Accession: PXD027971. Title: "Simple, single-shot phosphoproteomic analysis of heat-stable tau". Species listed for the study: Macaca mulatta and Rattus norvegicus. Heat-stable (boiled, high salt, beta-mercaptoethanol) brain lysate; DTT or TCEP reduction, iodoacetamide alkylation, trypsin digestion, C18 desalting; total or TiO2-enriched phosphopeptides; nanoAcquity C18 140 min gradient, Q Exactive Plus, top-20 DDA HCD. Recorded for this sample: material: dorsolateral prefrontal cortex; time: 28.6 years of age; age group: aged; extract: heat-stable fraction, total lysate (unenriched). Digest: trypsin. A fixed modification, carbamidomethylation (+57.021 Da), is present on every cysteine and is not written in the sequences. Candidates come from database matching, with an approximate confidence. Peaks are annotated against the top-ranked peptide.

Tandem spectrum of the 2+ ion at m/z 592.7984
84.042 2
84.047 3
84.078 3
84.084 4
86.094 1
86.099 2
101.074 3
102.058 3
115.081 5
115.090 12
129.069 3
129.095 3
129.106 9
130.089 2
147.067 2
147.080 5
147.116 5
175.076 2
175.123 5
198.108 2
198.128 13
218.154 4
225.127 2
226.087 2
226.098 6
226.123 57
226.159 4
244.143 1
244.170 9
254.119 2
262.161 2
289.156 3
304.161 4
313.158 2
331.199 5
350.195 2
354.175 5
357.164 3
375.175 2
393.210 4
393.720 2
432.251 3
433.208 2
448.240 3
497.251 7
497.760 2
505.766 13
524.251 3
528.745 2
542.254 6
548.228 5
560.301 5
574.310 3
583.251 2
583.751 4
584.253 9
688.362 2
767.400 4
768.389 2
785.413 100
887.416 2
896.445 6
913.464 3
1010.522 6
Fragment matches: 244.17 = y2 | 331.20 = y3 | 432.25 = y4 | 560.30 = y5 | 688.36 = y6 | 785.41 = y7 | 393.21 = y7++ | 913.46 = y8 | 1010.52 = y9 | 505.77 = y9++ | 767.40 = y7-H2O | 768.39 = y7-NH3 | 896.45 = y8-NH3 | 448.24 = y8-H2O++ | 497.25 = y9-NH3++ | 254.12 = b3-H2O | 354.18 = int QPQ | 542.25 = int PQQTS
Possible identities:
- SSPQPQQTSPK: 0.99
Modifications: none
Elemental formula: C49H81N15O19
Intensity explained: 46%
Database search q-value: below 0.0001
Order taken from the database: P10-K11